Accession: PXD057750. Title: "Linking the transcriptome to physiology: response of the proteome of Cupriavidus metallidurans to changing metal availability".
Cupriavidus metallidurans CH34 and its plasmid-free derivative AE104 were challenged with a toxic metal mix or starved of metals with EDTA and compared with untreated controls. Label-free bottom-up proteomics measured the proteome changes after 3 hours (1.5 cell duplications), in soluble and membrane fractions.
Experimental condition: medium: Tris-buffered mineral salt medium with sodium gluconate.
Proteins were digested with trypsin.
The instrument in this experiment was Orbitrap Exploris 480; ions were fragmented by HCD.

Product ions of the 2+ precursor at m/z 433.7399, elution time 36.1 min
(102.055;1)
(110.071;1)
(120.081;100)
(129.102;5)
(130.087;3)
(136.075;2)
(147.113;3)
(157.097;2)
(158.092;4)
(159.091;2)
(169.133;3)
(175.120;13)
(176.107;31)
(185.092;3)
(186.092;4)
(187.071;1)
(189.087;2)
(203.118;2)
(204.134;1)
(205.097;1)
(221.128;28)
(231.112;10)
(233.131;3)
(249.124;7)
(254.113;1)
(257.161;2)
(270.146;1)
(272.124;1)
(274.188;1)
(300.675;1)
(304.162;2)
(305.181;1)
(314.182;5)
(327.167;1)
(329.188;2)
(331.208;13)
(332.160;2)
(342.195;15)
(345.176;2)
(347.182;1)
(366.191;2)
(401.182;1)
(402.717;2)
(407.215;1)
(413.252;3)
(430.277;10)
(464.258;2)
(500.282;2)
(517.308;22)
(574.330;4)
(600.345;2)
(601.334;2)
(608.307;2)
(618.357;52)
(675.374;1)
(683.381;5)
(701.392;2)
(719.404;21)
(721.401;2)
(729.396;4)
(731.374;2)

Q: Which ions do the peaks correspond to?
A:
- y1, 175.120
- y2, 274.188
- y3, 331.208
- y4, 430.277
- y5, 517.308
- y6, 618.357
- y7, 719.404
- b2, 249.124
- y1-NH3, 158.092
- y2-NH3, 257.161
- y3-NH3, 314.182
- y4-NH3, 413.252
- y5-NH3, 500.282
- y6-H2O, 600.345
- y6-NH3, 601.334
- y6-H2O++, 300.675
- y7-H2O, 701.392
- b2-H2O, 231.112
- b3-H2O, 332.160
- a2, 221.128
- internal VG-CO, 129.102
- internal VG, 157.097
- internal TS, 189.087
- internal TSVG, 345.176
- imm(F), 120.081

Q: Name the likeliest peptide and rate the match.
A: {"FTTSVGVR": "confident"}

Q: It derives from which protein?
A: D-lactate dehydrogenase (cytochrome) (dld, Q1LJ79), residues 54 to 61.

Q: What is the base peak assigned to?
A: The ion at m/z 120.081 is imm(F), corresponding to the immonium ion of phenylalanine.